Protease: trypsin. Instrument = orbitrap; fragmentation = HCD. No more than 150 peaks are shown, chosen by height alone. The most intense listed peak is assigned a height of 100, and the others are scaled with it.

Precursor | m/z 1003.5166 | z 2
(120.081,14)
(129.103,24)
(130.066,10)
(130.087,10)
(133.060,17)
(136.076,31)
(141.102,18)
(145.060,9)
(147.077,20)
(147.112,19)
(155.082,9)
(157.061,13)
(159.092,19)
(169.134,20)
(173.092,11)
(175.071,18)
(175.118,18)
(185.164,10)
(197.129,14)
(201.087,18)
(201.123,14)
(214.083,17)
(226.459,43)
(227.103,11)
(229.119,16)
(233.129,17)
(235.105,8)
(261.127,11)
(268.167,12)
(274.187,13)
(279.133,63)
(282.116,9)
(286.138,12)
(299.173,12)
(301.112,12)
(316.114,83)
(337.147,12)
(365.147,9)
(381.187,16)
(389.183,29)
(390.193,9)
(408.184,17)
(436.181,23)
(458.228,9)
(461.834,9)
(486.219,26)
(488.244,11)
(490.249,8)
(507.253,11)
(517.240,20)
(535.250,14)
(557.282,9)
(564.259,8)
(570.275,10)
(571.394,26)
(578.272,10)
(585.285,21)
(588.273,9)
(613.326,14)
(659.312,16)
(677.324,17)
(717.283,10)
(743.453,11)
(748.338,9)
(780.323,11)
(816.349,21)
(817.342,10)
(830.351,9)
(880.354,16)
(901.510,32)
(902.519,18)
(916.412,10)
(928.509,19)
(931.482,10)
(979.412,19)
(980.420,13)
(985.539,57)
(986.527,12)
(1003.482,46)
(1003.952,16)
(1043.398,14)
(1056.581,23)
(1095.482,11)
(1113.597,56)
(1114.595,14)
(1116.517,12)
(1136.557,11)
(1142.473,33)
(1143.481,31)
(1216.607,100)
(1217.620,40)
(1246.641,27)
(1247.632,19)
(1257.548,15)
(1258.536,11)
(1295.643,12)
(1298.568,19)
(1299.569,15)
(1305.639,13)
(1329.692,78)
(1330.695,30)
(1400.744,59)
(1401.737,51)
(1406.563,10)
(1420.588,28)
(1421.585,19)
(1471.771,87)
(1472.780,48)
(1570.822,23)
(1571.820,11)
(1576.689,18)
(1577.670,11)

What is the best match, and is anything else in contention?
1. GSGYAVAALCGAGGQGDALVLR (confidence 0.90)

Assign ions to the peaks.
175.118 = y1, 571.394 = y5, 928.509 = y9, 985.539 = y10, 1056.581 = y11, 1113.597 = y12, 1216.607 = y13, 1329.692 = y14, 1400.744 = y15, 1471.771 = y16, 1570.822 = y17, 931.482 = y20++, 145.060 = b2, 365.147 = b4, 436.181 = b5, 535.250 = b6, 677.324 = b8, 517.240 = b6-H2O, 588.273 = b7-H2O, 659.312 = b8-H2O, 408.184 = a5, 507.253 = a6, 301.112 = QGD internal, 136.076 = imm. Y, 1114.595 = y12 M+1, 1217.620 = y13 M+1, 1330.695 = y14 M+1, 1401.737 = y15 M+1, 1472.780 = y16 M+1, 1571.820 = y17 M+1

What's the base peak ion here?
That peak, m/z 1216.607, is y13: the last 13 residues (CGAGGQGDALVLR), charge 1+.